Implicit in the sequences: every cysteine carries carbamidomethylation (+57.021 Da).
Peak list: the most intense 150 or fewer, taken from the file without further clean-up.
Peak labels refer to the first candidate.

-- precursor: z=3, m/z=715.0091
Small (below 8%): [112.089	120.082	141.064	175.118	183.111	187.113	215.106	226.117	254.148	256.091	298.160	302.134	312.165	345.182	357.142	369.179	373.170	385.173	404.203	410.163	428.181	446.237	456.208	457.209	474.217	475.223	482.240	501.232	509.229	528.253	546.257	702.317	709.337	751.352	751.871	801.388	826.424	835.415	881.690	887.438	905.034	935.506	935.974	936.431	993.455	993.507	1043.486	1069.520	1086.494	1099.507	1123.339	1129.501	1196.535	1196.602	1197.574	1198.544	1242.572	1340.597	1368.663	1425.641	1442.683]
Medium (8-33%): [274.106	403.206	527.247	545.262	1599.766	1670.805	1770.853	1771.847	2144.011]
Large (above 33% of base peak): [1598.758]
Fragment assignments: 175.118 -> y1, 403.206 -> y5, 702.317 -> y8, 751.352 -> y18²⁺, 1598.758 -> y19, 835.415 -> y20²⁺, 1770.853 -> y21, 274.106 -> b3, 373.170 -> b4, 474.217 -> b5, 545.262 -> b6, 1129.501 -> y13-NH3, 1242.572 -> y14-NH3, 141.064 -> b2-H2O, 256.091 -> b3-H2O, 456.208 -> b5-H2O, 527.247 -> b6-H2O, 709.337 -> precursor-NH3³⁺, 226.117 -> int. APG, 302.134 -> int. SDV, 357.142 -> int. PSDG, 112.089 -> imm(R-NH3), 475.223 -> b5 isotope, 528.253 -> b6-H2O isotope, 1599.766 -> y19 isotope, 1771.847 -> y21 isotope
Sequence: ASDVTAPGGGALSGGSRPSDGGGGR [90%]
Theoretical neutral mass: 2142.0050 Da | Precursor mass error: +0.2 ppm | Intensity explained: 73% | Bond coverage: 8 of 24 | Neutral mass: 2142.005 Da

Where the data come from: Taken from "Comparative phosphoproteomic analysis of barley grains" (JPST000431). Sample conditions: organism: Hordeum vulgare; material: seed embryo; extract: phosphopeptide enrichment (HAMMOC). Digestion: trypsin. The experiment used TripleTOF 5600 as its mass spectrometer.